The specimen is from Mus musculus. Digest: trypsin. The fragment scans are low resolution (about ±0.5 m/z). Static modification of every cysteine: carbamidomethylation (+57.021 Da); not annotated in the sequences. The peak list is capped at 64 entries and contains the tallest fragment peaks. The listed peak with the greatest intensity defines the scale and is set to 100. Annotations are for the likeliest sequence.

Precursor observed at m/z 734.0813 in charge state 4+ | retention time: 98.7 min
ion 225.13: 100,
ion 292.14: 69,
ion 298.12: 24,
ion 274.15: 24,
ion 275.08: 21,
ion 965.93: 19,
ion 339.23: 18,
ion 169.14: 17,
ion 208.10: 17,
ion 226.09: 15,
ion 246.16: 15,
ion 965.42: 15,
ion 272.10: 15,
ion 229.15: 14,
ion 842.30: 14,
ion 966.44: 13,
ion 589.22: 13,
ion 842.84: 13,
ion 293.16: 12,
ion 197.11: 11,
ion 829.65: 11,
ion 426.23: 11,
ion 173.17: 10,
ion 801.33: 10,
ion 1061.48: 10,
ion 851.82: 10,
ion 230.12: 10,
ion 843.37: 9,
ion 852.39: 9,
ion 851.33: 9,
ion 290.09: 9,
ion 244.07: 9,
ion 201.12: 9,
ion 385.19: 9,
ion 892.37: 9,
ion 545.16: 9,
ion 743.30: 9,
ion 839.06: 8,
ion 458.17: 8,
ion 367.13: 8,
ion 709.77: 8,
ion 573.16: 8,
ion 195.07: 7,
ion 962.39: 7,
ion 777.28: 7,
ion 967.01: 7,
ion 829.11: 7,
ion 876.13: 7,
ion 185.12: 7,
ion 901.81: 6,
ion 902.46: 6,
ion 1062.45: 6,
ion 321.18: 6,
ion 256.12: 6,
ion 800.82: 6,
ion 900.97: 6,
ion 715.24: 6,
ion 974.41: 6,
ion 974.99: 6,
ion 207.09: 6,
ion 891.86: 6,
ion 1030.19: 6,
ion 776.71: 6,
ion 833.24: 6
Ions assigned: 292.14 y2 +CL | 589.22 y5 +PAE | 225.13 b2 +SH | 339.23 b3 +N | 426.23 b4 +S | 573.16 b5 +F | 962.39 b8 +TCQ | 1061.48 b9 +V | 743.30 b13++ | 800.82 b14++ +D | 851.82 b15++ +T | 900.97 b16++ +V | 965.42 b17++ +E | 274.15 y2-H2O | 207.09 b2-H2O | 321.18 b3-H2O | 197.11 a2 | 1062.45 b9 iso1
Ranked matches:
1) SHNSFTCQVTHEGDTVEKSLSPAECL 99%
PTMs: only the fixed ones; Monoisotopic mass: 2932.2967 Da; Intensity explained: 42%; Bond coverage: 13 of 25; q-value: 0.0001; Measured neutral mass: 2932.296 Da; Stretches of unproven order: S1-H2, T6-Q8, T10-G13, K18-S21, P22-E24, C25-L26